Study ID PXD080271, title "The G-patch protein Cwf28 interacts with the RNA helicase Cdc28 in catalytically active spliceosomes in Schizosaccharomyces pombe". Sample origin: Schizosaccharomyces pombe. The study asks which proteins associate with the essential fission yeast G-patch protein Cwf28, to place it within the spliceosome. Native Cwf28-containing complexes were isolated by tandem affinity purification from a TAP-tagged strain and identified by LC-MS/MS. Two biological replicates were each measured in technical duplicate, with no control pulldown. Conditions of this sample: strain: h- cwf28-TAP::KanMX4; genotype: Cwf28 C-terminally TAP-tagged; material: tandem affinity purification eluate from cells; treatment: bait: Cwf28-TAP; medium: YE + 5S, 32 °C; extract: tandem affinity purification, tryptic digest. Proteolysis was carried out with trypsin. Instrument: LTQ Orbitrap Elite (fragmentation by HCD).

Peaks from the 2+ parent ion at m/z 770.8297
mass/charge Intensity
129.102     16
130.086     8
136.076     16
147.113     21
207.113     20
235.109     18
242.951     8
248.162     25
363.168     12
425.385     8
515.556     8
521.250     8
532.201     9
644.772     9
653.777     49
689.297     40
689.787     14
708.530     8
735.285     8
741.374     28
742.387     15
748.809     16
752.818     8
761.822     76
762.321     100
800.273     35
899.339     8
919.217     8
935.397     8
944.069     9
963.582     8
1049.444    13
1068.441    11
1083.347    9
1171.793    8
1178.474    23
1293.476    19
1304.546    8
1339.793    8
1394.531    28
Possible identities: {"YAQENGDVGSSYTK + a sodium ion in place of a proton (+21.982 Da) (site open)": "90%"}
Organism: Schizosaccharomyces pombe | Neutral mass: 1539.645 Da
Fragment ions: 147.113 = y1; 248.162 = y2; 741.374 = y7; 935.397 = y9; 1049.444 = y10; 1178.474 = y11; 653.777 = y12^2+; 689.297 = y13^2+; 235.109 = b2; 363.168 = b3; 800.273 = b7; 899.339 = b8; 1293.476 = b12; 1394.531 = b13; 129.102 = y1-18; 130.086 = y1-17; 644.772 = y12-18^2+; 207.113 = a2; 761.822 = prec-18^2+; 762.321 = prec-17^2+; 136.076 = immonium Y